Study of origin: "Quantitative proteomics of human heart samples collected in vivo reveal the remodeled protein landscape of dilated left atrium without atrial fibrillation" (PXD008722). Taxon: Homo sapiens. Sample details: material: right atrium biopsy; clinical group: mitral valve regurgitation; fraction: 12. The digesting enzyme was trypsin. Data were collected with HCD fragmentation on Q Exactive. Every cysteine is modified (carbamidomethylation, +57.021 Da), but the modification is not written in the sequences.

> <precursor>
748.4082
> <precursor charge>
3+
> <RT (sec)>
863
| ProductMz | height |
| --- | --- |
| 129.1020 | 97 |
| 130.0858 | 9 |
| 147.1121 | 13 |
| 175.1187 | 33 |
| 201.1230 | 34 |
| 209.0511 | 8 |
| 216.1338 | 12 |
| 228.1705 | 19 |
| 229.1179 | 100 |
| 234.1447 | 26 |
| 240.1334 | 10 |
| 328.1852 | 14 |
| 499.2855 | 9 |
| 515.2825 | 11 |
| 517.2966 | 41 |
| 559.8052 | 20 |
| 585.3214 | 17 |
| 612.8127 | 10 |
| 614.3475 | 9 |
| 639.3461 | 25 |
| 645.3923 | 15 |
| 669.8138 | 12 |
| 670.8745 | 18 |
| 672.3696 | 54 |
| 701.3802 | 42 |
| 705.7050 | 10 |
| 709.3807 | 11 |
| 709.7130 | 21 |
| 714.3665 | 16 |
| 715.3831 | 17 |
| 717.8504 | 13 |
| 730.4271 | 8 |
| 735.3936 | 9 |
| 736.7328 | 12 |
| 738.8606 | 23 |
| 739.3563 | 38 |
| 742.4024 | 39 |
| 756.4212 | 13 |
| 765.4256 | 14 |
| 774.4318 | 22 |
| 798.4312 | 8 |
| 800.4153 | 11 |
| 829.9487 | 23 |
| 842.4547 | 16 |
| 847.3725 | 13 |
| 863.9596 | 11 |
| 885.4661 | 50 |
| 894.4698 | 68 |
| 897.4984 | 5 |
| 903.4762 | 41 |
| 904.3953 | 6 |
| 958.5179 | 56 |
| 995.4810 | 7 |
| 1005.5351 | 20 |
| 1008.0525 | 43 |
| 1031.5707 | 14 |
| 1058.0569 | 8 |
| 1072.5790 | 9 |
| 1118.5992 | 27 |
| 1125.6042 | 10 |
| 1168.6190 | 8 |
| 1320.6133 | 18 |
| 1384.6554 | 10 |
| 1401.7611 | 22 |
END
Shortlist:
#1 VEVKEEKPSVSKEEKPSVSK | 99%
Calculated mass: 2242.2056 Da
Mass error: -1.3 ppm
Protein's organism: Homo sapiens
Observed mass: 2242.203 Da
Order not fixed by the main ion series: P8-V10, P16-V18
Identified fragments: 229.1179: b2+; 129.1020: y1-H2O+; 894.4698: y16++; 958.5179: y17++; 672.3696: y18+++; 885.4661: y8-H2O+; 1008.0525: y18++; 701.3802: y13++; 903.4762: y8+; 517.2966: y5+; 742.4024: parent-H2O+++; 201.1230: a2+; 1118.5992: y10+; 234.1447: y2+; 639.3461: y17+++; 829.9487: y15++; 1401.7611: y13+; 774.4318: y7+; 1005.5351: b18++; 559.8052: y10++; 228.1705: internal-VK; 670.8745: b12++; 585.3214: b5+; 715.3831: y19+++; 714.3665: b6+; 842.4547: b7+; 645.3923: y6+; 765.4256: y14++; 328.1852: b3+; 1031.5707: y9+; 147.1121: y1+; 756.4212: y7-H2O+; 216.1338: y2-H2O+; 863.9596: b15++; 515.2825: internal-KEEK; 1125.6042: b10+; 735.3936: b13++; 130.0858: y1-NH3+; 499.2855: y5-H2O+; 1072.5790: y19++